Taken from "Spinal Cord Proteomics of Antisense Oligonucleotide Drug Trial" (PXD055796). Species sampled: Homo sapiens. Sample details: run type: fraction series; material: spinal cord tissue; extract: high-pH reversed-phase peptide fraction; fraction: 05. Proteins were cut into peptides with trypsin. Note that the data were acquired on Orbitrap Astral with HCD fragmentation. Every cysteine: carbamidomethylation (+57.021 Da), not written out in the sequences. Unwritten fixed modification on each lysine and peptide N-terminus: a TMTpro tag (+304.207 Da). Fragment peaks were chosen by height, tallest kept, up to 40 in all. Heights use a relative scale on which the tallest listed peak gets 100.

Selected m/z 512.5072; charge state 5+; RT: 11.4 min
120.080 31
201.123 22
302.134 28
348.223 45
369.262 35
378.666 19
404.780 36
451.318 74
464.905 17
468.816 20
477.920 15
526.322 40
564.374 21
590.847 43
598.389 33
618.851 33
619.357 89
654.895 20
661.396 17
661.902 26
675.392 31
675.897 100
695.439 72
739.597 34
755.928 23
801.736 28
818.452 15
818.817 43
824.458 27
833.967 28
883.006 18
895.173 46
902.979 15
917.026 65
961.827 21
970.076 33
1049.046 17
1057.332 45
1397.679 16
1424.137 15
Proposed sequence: KAQDEGLLSDVVPFK (confident)
PTMs: only the fixed ones; Chemical formula: C98[13C]21H195N21[15N]6O33; Calculated monoisotopic mass: 2557.4937 Da; Precursor mass error: +2.3 ppm; Explained intensity: 57%; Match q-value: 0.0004; Protein's organism: Homo sapiens; Order taken from the database: L8-V11
Assignments: 120.080 imm F, 201.123 internal LS, 302.134 internal SDV, 348.223 y3 2+, 369.262 b1 2+, 404.780 b2 2+, 451.318 y1, 468.816 b3 2+, 526.322 b4 2+, 590.847 b5 2+, 598.389 y2, 619.357 b6 2+, 661.396 y9 2+, 661.902 y9 2+ isotope, 675.897 b7 2+, 695.439 y3, 824.458 b10-H2O 2+, 883.006 b11 2+, 902.979 y14-NH3 2+